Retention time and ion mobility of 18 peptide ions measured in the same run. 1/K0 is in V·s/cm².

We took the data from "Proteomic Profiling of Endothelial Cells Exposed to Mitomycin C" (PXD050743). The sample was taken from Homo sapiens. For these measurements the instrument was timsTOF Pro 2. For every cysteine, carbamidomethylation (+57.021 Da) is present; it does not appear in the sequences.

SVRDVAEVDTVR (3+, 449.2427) RT 14.3 min; 1/K0 = 0.798
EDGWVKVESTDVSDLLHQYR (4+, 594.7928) RT 48.7 min; 1/K0 = 0.822
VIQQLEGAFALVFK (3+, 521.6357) RT 61.1 min; 1/K0 = 0.824
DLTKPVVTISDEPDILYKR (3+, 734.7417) RT 40.7 min; 1/K0 = 0.990
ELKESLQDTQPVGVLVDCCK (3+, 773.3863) RT 34.1 min; 1/K0 = 0.944
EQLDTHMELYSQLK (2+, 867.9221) RT 30.7 min; 1/K0 = 1.114
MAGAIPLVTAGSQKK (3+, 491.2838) RT 25.2 min; 1/K0 = 0.859
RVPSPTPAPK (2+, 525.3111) RT 8.0 min; 1/K0 = 0.861
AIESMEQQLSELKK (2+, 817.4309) RT 29.5 min; 1/K0 = 1.087
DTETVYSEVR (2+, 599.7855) RT 15.6 min; 1/K0 = 0.915
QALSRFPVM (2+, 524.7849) RT 34.6 min; 1/K0 = 0.841
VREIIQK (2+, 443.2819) RT 8.2 min; 1/K0 = 0.812
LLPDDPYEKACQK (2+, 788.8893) RT 17.7 min; 1/K0 = 1.072
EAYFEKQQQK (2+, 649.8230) RT 15.5 min; 1/K0 = 0.973
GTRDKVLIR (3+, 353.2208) RT 8.1 min; 1/K0 = 0.715
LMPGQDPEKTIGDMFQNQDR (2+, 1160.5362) RT 41.7 min; 1/K0 = 1.229
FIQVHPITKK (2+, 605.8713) RT 14.4 min; 1/K0 = 0.954
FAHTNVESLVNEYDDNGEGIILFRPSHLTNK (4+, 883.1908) RT 50.6 min; 1/K0 = 1.010